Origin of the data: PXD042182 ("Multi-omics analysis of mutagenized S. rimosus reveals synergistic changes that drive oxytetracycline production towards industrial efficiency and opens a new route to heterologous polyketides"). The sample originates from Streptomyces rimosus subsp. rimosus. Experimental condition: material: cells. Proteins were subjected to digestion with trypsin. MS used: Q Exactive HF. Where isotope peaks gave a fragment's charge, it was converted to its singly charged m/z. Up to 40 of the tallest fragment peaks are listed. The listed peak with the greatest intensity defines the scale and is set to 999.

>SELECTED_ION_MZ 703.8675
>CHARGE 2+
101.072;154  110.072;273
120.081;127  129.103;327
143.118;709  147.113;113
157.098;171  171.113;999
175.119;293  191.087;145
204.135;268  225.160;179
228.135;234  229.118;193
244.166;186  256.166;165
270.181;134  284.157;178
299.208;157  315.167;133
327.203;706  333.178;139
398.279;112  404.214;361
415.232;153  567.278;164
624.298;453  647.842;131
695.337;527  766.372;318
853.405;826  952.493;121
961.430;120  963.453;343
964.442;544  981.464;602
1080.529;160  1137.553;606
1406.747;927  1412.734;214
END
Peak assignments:
y1 +K 147.113
y2 +G 204.135
y3 +E 333.178
y4 +A 404.214
y5 +Y 567.278
y6 +G 624.298
y7 +A 695.337
y8 +A 766.372
y9 +S 853.405
y10 +Q 981.464
y11 +V 1080.529
y12 +G 1137.553
b2 +AV 171.113
b3 +V 270.181
b4 +G 327.203
y1-H2O 129.103
y3-H2O 315.167
y10-H2O 963.453
y10-NH3 964.442
a2 143.118
a4 299.208
internal-VG 157.098
internal-VQ 228.135
internal-VVG 256.166
Q immonium 101.072
Peptide candidates:
1. AVVGVQSAAGYAEGK | 99%
Modifications: none
Intensity explained: 74%
Bonds covered: 13 of 14
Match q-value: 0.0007
Taxon: Streptomyces rimosus